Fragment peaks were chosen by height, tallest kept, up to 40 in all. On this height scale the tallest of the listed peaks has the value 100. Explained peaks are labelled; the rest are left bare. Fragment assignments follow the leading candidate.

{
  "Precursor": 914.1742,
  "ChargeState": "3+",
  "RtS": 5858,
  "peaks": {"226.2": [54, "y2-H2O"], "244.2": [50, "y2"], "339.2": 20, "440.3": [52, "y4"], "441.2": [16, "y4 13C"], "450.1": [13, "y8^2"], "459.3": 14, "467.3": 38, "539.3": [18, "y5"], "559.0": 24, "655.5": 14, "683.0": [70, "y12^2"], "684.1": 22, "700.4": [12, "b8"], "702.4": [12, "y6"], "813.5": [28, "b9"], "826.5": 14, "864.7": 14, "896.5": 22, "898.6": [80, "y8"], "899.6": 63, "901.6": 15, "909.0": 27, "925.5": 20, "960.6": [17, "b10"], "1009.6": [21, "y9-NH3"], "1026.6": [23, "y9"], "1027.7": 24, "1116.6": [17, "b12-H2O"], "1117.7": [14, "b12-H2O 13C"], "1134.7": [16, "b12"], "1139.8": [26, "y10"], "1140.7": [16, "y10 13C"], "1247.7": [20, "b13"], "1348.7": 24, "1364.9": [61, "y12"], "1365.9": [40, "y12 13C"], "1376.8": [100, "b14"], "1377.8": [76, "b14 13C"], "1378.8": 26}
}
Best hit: GGTGRLASLFSSLEPQIQPVYVPVPK
Confidence in the match: 0.99
Modified residues: none
Monoisotopic mass: 2739.4960 Da
Error: +1.8 ppm
Protein match: RNA-binding protein 34 (RBM34, P42696)
Protein positions: 51-76
Taxon: Homo sapiens
Neutral mass: 2739.501 Da

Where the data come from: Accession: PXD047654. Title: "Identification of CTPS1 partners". The biological material was derived from Homo sapiens. Peptides were generated by digestion with trypsin. Fragment spectra were generated by HCD and measured on Orbitrap Fusion. Fragment m/z values are accurate only to about 0.5.